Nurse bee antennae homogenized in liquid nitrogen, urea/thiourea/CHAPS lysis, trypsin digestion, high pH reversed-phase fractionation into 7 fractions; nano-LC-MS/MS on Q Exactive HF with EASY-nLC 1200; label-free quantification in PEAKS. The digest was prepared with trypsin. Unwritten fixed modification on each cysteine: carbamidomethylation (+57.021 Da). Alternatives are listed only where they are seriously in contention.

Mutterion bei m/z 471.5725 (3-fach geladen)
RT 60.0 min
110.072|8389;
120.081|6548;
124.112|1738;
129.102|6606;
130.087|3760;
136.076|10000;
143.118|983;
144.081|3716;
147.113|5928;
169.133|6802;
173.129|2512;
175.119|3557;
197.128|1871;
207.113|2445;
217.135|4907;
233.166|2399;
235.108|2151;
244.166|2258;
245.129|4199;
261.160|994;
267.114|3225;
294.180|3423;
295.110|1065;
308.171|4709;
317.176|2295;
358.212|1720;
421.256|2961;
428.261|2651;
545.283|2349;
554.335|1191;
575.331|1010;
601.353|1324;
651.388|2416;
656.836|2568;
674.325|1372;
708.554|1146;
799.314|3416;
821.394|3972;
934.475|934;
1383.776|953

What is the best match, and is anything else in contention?
IMYAIFEHNFK
Probability correct: 0.99
Other candidates: none close

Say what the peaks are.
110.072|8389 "immonium H";
120.081|6548 "immonium F";
124.112|1738 "?";
129.102|6606 "y1-18";
130.087|3760 "y1-17";
136.076|10000 "immonium Y";
143.118|983 "?";
144.081|3716 "?";
147.113|5928 "y1";
169.133|6802 "?";
173.129|2512 "?";
175.119|3557 "?";
197.128|1871 "?";
207.113|2445 "int. YA-28";
217.135|4907 "a2";
233.166|2399 "int. IF-28";
235.108|2151 "int. YA";
244.166|2258 "?";
245.129|4199 "b2";
261.160|994 "int. IF";
267.114|3225 "int. MY-28";
294.180|3423 "y2";
295.110|1065 "int. MY";
308.171|4709 "?";
317.176|2295 "?";
358.212|1720 "?";
421.256|2961 "?";
428.261|2651 "?";
545.283|2349 "y4";
554.335|1191 "?";
575.331|1010 "?";
601.353|1324 "?";
651.388|2416 "?";
656.836|2568 "?";
674.325|1372 "y5";
708.554|1146 "?";
799.314|3416 "?";
821.394|3972 "y6";
934.475|934 "y7";
1383.776|953 "?"